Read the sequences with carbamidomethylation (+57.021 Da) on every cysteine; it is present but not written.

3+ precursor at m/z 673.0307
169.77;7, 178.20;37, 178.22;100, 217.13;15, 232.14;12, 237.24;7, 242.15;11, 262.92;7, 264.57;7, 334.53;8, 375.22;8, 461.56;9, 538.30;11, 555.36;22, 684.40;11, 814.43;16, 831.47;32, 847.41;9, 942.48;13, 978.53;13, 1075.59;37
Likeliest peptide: LK[GG]DETLQPFFEGLLPR
P(correct): 90%
Other contenders: none
PTMs: a diglycine remnant of ubiquitin on K2
Chemical formula: C93H145N23O27
Monoisotopic mass: 2016.0680 Da
Precursor mass error: +1.1 ppm
Explained intensity: 40%
Cleavages seen: 6 of 15
Protein: Pre-mRNA-splicing factor CWC22 homolog (CWC22, Q9HCG8)
Protein's organism: Homo sapiens
Labelled peaks: y(9)++ = 538.30 | y(5) = 555.36 | y(6) = 684.40 | b(6) = 814.43 | y(7) = 831.47 | b(7) = 942.48 | y(8) = 978.53 | y(9) = 1075.59

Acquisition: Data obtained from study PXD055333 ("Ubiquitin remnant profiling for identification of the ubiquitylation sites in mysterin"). Organism: Homo sapiens. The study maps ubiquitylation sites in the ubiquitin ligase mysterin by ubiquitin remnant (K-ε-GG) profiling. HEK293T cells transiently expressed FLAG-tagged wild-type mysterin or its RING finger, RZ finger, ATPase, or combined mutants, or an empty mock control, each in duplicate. Sample conditions: strain: HEK293T; material: cells; genotype: mysterin wild type overexpression; extract: K-ε-GG ubiquitin remnant peptide enrichment. Protease: trypsin. Acquired on Orbitrap Fusion Lumos with HCD.